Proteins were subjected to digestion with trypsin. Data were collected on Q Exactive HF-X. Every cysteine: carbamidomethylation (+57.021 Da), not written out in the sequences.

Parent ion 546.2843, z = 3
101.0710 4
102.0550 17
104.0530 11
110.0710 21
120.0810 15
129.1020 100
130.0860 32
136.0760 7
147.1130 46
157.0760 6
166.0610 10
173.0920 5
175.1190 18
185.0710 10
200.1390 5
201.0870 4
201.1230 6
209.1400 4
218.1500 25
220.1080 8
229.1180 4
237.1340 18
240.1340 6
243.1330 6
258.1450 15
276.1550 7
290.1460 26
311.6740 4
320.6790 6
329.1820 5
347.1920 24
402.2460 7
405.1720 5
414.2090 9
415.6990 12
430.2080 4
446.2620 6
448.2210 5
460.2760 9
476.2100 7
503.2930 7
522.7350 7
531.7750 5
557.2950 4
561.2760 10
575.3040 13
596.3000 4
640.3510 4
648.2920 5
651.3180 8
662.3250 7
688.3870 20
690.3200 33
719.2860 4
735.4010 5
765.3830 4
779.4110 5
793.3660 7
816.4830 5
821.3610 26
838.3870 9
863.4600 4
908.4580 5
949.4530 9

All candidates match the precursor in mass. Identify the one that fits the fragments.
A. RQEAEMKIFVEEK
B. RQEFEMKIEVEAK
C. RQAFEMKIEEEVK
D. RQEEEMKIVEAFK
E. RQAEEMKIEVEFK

B. Match counts for b and y ions: 3 for A, 14 for B, 1 for C, 2 for D and 1 for E.

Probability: 0.99
Fragment matches:
* 101.07 = imm(Q)
* 102.06 = imm(E)
* 104.05 = imm(M)
* 120.08 = imm(F)
* 129.10 = y1-H2O
* 130.09 = y1-NH3
* 147.11 = y1
* 173.09 = internal EA-CO
* 200.14 = y2-H2O
* 201.09 = internal EA
* 201.12 = y2-NH3
* 218.15 = y2
* 229.12 = internal EV
* 243.13 = internal IE
* 329.18 = y3-H2O
* 347.19 = y3
* 414.21 = b3
* 446.26 = y4
* 531.78 = b8^2+
* 557.30 = y5-H2O
* 561.28 = b4
* 575.30 = y5
* 596.30 = b9^2+
* 662.33 = a5
* 688.39 = y6
* 690.32 = b5
* 793.37 = a6
* 816.48 = y7
* 821.36 = b6
* 949.45 = b7